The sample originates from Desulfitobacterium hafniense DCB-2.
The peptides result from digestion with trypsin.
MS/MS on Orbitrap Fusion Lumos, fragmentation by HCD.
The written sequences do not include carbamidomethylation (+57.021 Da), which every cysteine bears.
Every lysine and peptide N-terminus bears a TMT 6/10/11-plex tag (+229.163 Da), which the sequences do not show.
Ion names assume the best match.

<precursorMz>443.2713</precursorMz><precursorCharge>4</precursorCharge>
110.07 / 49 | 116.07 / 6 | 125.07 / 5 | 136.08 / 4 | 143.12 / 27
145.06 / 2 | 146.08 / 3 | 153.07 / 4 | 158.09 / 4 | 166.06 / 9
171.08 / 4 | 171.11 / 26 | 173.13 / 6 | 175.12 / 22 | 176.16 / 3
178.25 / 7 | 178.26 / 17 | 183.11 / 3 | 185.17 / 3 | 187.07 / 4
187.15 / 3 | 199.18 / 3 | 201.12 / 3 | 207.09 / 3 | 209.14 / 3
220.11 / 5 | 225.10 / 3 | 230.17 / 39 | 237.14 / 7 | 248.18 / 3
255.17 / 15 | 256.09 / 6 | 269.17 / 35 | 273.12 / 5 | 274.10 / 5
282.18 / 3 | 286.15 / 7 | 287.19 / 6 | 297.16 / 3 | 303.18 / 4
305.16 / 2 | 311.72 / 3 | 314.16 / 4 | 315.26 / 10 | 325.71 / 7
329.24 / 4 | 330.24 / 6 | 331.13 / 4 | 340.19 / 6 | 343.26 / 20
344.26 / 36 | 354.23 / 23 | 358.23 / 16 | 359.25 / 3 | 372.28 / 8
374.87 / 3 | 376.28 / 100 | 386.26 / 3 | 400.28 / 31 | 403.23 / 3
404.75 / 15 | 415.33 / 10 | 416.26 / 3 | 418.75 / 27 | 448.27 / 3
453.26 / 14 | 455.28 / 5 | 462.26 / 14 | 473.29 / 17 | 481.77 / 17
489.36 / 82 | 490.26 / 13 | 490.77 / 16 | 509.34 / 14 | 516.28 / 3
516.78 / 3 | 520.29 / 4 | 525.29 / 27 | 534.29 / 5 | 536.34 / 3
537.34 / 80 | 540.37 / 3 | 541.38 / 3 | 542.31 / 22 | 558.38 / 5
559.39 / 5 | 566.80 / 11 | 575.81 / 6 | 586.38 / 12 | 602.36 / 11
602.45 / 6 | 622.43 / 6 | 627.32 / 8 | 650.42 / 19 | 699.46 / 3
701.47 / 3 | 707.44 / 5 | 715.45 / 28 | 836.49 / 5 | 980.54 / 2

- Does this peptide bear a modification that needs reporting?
  No.

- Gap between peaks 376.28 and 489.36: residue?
  Gap: 113.08 | Match: leucine or isoleucine (L/I) | Residue mass: 113.08

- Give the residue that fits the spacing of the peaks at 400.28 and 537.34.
  Gap: 137.06 | Match: histidine (H) | Residue mass: 137.06

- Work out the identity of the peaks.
  376.28 y1 | 489.36 y2 | 602.45 y3 | 287.19 b1 | 400.28 b2 | 537.34 b3 | 269.17 b3²⁺ | 650.42 b4 | 325.71 b4²⁺ | 707.44 b5 | 354.23 b5²⁺ | 836.49 b6 | 418.75 b6²⁺ | 462.26 b7²⁺ | 980.54 b8 | 490.77 b8²⁺ | 534.29 b9²⁺ | 359.25 y1-NH3 | 453.26 b7-H2O²⁺ | 481.77 b8-H2O²⁺ | 525.29 b9-H2O²⁺ | 575.81 b10-H2O²⁺ | 372.28 a2 | 509.34 a3 | 622.43 a4 | 143.12 internal IG-CO | 145.06 internal SG | 171.11 internal IG | 187.07 internal GE | 256.09 internal GES-H2O | 274.10 internal GES | 331.13 internal GESG | 110.07 imm H | 230.17 tag ion

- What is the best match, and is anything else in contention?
  1. GLHIGESGSTLLK: 99%

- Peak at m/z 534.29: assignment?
  m/z 534.29, ion b9²⁺, the first 9 residues (GLHIGESGS), charge 2+.

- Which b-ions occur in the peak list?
  b1, b2, b3, b4, b5, b6, b7, b8 and b9.

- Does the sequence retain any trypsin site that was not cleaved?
  Missed sites: 0.